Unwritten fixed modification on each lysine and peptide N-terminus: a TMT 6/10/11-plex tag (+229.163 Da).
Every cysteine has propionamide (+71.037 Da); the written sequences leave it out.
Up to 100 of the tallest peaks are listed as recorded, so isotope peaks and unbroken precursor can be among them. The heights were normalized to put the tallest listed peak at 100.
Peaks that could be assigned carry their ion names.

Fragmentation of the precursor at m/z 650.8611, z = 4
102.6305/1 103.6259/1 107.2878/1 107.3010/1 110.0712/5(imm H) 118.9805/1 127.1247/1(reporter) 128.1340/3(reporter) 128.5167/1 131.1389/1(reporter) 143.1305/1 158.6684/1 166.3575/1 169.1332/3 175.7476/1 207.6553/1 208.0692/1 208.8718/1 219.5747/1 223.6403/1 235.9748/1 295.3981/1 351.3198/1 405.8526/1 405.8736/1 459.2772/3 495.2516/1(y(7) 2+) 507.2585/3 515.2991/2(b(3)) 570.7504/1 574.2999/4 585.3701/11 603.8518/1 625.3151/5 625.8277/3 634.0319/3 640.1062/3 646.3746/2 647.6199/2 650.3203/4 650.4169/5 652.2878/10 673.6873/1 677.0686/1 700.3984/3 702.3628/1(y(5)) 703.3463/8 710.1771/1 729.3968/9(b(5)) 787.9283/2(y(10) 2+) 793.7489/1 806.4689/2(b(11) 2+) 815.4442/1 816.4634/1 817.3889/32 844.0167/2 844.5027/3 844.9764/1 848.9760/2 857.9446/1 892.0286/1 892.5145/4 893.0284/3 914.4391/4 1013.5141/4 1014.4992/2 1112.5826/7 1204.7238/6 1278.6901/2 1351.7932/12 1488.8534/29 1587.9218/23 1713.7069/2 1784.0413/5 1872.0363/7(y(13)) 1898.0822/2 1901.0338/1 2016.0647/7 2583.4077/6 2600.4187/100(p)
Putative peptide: GVEVDPSLIKDTWHQVYR
Chance of being right: 80%
Measured neutral mass: 2599.415 Da

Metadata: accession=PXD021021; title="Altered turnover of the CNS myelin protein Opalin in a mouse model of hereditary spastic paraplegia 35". Material from Mus musculus was analysed. Conditions of this sample: material: brain myelin; mixed conditions: wild type and FA2H knockout at 6, 13 and 17 months. Digestion protease: trypsin. Spectra were acquired on LTQ Orbitrap Velos. Fragment m/z values are singly charged equivalents where a charge could be assigned, and as recorded otherwise.